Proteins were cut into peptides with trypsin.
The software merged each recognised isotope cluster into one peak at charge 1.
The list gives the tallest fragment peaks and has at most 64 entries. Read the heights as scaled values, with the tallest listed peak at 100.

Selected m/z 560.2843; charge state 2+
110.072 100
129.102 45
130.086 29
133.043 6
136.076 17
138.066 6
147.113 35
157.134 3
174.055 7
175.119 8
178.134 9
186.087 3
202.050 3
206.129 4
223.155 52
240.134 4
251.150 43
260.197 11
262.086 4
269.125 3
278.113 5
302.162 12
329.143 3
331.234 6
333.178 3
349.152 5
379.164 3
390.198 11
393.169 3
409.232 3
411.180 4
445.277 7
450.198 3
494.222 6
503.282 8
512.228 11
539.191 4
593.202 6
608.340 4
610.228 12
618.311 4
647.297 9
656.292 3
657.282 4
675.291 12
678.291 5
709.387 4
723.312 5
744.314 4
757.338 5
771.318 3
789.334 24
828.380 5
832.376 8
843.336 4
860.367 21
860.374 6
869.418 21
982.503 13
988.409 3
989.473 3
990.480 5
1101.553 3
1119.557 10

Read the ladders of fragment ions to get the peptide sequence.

Charge 2+ and m/z 560.2843 put the neutral mass of the precursor at 1118.554 Da.

Start at 19.018 (water plus a proton) and follow the y series from the C-terminus:
y1 147.113: +128.095 = K
y2 260.197: +113.084 = L/I
y3 331.234: +71.037 = A
y4 445.277: +114.043 = N
y5 608.340: +163.063 = Y
y6 709.387: +101.047 = T
y7 869.418: +160.031 = C(+57.02)
y8 982.503: +113.085 = L/I
Whole peptide (MH+) minus the last y ion: 137.06 = H

Take a proton (1.007) as the start and read the b series from the N-terminus:
b2 251.150: +250.143 = a gap, perhaps H + L/I
b3 411.180: +160.030 = C(+57.02)
b4 512.228: +101.048 = T
b5 675.291: +163.063 = Y
b6 789.334: +114.043 = N
b7 860.374: +71.040 = A
Interval from the last b ion to the full peptide (MH+ less H2O): 241.18 = a gap, perhaps K + L/I

Peptide: HLC[+57.0215]TYNALK | calculated mass: 1118.554 Da. These steps cannot tell L from I.

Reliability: secure, 99%
What each peak is:
110.07,immonium H
129.10,y1-H2O
130.09,y1-NH3
133.04,immonium C(cam)
136.08,immonium Y
147.11,y1
186.09,NA internal
223.16,a2
251.15,b2
260.20,y2
262.09,C[+57.0215]T internal
278.11,YN internal
329.14,b5-H2O^2+
331.23,y3
349.15,YNA internal
379.16,TYN internal
393.17,b3-H2O
411.18,b3
445.28,y4
450.20,TYNA internal
494.22,b4-H2O
512.23,b4
539.19,C[+57.0215]TYN internal
608.34,y5
647.30,a5
657.28,b5-H2O
675.29,b5
709.39,y6
771.32,b6-H2O
789.33,b6
832.38,a7
860.37,b7
869.42,y7
982.50,y8
1119.56,parent